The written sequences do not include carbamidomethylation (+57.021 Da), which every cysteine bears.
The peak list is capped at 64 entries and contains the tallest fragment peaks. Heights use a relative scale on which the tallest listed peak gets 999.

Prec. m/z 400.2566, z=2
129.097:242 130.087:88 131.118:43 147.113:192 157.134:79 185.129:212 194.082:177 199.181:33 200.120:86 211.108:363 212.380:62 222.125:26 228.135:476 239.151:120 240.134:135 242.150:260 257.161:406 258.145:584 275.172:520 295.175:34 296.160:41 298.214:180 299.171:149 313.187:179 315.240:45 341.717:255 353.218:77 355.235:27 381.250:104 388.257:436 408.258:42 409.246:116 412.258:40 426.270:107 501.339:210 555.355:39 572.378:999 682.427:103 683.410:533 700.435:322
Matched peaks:
147.113  y1
275.172  y2
388.257  y3
501.339  y4
572.378  y5
700.435  y6
228.135  b2
299.171  b3
412.258  b4
130.087  y1-NH3
257.161  y2-H2O
258.145  y2-NH3
555.355  y5-NH3
683.410  y6-NH3
211.108  b2-NH3
157.134  internal AL-CO
185.129  internal AL
242.150  internal IQ
298.214  internal ALI
313.187  internal QAL
355.235  internal LIQ
426.270  internal QALI
Peptide: VQALIQK
Reliability: near certain, 99%
Alternatives: none close
PTMs: none | Formula: C36H66N10O10 | Matched intensity: 79% | Backbone bonds with an ion: 6 of 6 | Protein match: aldehyde dehydrogenase (NAD(+)) (BruAb2_0555, Q578G2) | Position in protein: 310-316 | Residues whose order the peaks leave open: none

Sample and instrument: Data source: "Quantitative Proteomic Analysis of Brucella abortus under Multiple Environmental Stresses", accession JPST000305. The specimen is from Brucella abortus. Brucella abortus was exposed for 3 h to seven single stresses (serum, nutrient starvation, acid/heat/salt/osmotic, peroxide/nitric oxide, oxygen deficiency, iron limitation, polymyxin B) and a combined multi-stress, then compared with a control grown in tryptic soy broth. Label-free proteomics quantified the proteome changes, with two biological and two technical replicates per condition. Recorded for this sample: strain: 104-M; material: cells. Proteolysis was carried out with trypsin. The peptides were measured on Q Exactive.